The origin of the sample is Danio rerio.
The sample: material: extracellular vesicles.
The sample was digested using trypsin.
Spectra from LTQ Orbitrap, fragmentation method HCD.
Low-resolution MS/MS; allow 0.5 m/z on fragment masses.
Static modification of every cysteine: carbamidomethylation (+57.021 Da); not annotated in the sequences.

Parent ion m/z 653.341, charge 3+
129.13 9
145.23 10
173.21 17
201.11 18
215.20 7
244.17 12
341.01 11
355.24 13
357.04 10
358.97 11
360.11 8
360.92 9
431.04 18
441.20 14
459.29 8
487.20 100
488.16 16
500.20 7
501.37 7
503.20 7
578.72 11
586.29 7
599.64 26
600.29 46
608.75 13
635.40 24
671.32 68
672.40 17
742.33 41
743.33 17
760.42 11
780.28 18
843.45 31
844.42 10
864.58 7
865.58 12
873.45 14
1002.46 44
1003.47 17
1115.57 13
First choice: ATNSEKEIELTAALPS[Formyl]QK, probability 0.80; else ATNSEKEIELTAALPSQR, probability 0.05
Another sequence also explains some of the peaks.
Precursor neutral mass: 1957.001 Da
Interpreted peaks under the best match:
129.13 9 y1-H2O
145.23 10 unknown
173.21 17 b2
201.11 18 unknown
215.20 7 unknown
244.17 12 y4²⁺
341.01 11 unknown
355.24 13 unknown
357.04 10 b4-NH3
358.97 11 unknown
360.11 8 unknown
360.92 9 unknown
431.04 18 unknown
441.20 14 unknown
459.29 8 unknown
487.20 100 y4
488.16 16 y4 isotope
500.20 7 unknown
501.37 7 unknown
503.20 7 b5
578.72 11 unknown
586.29 7 unknown
599.64 26 y11²⁺ or b11-H2O²⁺
600.29 46 y5
608.75 13 b11²⁺
635.40 24 b12-H2O²⁺
671.32 68 y6
672.40 17 y6 isotope
742.33 41 y7
743.33 17 unknown
760.42 11 b7
780.28 18 unknown
843.45 31 y8
844.42 10 y8 isotope
864.58 7 unknown
865.58 12 unknown
873.45 14 b8
1002.46 44 b9
1003.47 17 b9 isotope
1115.57 13 b10